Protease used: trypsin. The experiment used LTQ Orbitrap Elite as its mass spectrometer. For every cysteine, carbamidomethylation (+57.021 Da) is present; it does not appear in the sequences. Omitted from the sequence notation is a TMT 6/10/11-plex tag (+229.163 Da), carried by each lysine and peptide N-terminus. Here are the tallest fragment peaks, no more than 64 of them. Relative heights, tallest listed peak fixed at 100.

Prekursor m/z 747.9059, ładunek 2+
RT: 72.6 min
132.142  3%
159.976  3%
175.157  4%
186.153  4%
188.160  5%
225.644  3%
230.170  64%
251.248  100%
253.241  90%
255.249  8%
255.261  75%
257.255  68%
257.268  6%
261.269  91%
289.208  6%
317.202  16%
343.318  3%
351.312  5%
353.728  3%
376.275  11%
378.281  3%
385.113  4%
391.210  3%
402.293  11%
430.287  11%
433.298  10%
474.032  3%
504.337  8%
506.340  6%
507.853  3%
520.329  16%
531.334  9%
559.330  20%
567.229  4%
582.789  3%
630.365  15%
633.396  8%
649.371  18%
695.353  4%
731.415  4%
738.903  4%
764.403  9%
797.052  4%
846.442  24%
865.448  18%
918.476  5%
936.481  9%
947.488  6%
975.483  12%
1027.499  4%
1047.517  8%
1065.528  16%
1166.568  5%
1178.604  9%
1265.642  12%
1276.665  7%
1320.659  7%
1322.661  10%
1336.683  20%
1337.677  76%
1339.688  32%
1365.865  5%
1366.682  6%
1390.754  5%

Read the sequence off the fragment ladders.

The neutral mass is 1493.797 Da for the 2+ precursor at m/z 747.9059.

Here is the y series, read from the C-terminus and starting from water plus a proton (19.018):
y1 376.275: +357.257 = K(+229.16)
y2 433.298: +57.023 = G
y3 520.329: +87.031 = S
y4 649.371: +129.042 = E
y5 764.403: +115.032 = D
y6 865.448: +101.045 = T
y7 936.481: +71.033 = A
y8 1065.528: +129.047 = E
y9 1178.604: +113.076 = L/I
Spacing between the final y ion and MH+: 316.20 = S with the terminal +229.16

In the b series, reading runs from the N-terminus and begins at a proton (1.007):
b1 317.202: +316.195 = S with the terminal +229.16
b2 430.287: +113.085 = L/I
b3 559.330: +129.043 = E
b4 630.365: +71.035 = A
b5 731.415: +101.050 = T
b6 846.442: +115.027 = D
b7 975.483: +129.041 = E
Going from the last b ion to the whole peptide (MH+ minus water): 501.31 = residues not identified by this step

Match = SLEATDESGK, mass (calc.) = 1493.798 Da. Note that the steps do not separate L from I.

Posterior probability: 99%
Ions assigned: tag ion (230.170), a1 (289.208), b1 (317.202), y1 (376.275), a2 (402.293), b2 (430.287), y2 (433.298), y3 (520.329), a3 (531.334), b3 (559.330), b4 (630.365), y4 (649.371), b5 (731.415), precursor-H2O²⁺ (738.903), y5 (764.403), b6 (846.442), y6 (865.448), y7-H2O (918.476), y7 (936.481), a7 (947.488), b7 (975.483), y8-H2O (1047.517), y8 (1065.528), y9 (1178.604)